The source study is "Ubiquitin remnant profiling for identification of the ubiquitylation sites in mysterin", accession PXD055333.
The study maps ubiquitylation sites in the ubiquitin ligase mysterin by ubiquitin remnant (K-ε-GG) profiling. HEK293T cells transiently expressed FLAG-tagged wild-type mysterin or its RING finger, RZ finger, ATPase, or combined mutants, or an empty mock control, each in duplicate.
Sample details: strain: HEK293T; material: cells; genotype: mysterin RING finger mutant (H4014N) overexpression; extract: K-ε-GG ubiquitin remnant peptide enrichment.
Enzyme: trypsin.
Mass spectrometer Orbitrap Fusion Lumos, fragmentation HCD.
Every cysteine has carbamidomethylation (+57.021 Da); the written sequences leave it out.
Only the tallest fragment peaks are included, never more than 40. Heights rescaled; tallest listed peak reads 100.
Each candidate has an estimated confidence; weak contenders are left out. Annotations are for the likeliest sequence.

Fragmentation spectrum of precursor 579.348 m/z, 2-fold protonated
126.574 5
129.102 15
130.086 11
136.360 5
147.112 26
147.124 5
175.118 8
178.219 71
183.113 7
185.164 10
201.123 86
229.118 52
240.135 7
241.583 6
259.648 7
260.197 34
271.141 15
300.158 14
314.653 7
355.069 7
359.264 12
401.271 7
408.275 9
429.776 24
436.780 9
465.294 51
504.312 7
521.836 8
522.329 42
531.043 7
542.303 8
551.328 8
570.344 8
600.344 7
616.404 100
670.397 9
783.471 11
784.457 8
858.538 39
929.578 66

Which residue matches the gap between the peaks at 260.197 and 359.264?
Gap 99.067: valine (V), residue mass 99.068.

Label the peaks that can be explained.
147.11 (y1) | 260.20 (y2) | 359.26 (y3) | 616.40 (y6) | 858.54 (y7) | 429.78 (y7^2) | 929.58 (y8) | 465.29 (y8^2) | 521.84 (y9^2) | 229.12 (b2) | 300.16 (b3) | 542.30 (b4) | 129.10 (y1-H2O) | 130.09 (y1-NH3) | 201.12 (a2) | 570.34 (precursor-H2O^2)

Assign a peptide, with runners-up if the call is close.
#1 DLAK(+114.04)GSIVLK [firm, 99%]

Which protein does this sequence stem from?
RNA cytosine C(5)-methyltransferase NSUN2 (NSUN2, Q08J23), residues 651 to 660.

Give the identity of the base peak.
The peak at m/z 616.404 belongs to y6, i.e. the last 6 residues (GSIVLK), charge 1+.

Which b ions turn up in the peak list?
b2, b3 and b4.